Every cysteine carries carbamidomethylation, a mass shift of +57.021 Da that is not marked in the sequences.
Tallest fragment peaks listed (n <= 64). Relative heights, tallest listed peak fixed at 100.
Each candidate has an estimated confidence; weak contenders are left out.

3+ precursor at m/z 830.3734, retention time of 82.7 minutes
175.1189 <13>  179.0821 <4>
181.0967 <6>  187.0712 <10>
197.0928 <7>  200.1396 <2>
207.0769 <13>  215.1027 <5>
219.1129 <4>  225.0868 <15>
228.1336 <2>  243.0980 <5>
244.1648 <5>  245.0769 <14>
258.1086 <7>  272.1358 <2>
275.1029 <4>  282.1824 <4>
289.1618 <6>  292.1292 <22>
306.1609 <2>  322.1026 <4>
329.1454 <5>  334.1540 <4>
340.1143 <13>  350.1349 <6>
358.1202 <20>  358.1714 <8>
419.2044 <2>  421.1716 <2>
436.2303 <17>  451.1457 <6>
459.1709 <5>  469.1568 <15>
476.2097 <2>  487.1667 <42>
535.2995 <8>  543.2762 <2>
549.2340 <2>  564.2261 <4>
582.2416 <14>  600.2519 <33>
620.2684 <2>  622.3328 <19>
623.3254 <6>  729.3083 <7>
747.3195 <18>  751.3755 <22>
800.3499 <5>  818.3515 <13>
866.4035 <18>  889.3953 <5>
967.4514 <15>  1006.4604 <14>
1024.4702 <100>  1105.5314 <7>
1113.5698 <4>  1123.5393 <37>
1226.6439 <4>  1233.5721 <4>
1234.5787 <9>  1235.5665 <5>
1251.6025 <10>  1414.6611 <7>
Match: (ac)-EADELFAAGEYQVGTDESVFNR
Reliability: 85%
Alternatives: none close
Modifications: acetylation on the N-terminus
Formula: C108H157N27O41
Intensity explained: 82%
Cleavages seen: 18 of 21
Observed mass: 2488.098 Da
Matched peaks: 175.1189 is y(1), 289.1618 is y(2), 436.2303 is y(3), 535.2995 is y(4), 622.3328 is y(5), 751.3755 is y(6), 866.4035 is y(7), 967.4514 is y(8), 1024.4702 is y(9), 1123.5393 is y(10), 1251.6025 is y(11), 1414.6611 is y(12), 243.0980 is b(2), 487.1667 is b(4), 600.2519 is b(5), 747.3195 is b(6), 818.3515 is b(7), 889.3953 is b(8), 272.1358 is y(2)-NH3, 419.2044 is y(3)-NH3, 1006.4604 is y(9)-H2O, 1105.5314 is y(10)-H2O, 1234.5787 is y(11)-NH3, 225.0868 is b(2)-H2O, 340.1143 is b(3)-H2O, 469.1568 is b(4)-H2O, 582.2416 is b(5)-H2O, 729.3083 is b(6)-H2O, 800.3499 is b(7)-H2O, 215.1027 is a(2), 459.1709 is a(4), 187.0712 is internal AD, 200.1396 is internal QV-CO, 219.1129 is internal FA, 228.1336 is internal QV, 245.0769 is internal DE, 258.1086 is internal AGE, 292.1292 is internal YQ, 329.1454 is internal AAGE, 350.1349 is internal GEY, 421.1716 is internal EYQ

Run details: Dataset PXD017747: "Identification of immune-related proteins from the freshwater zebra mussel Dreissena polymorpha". The sample was obtained from Dreissena polymorpha. The digestion used trypsin. The mass spectrometer was Q Exactive HF.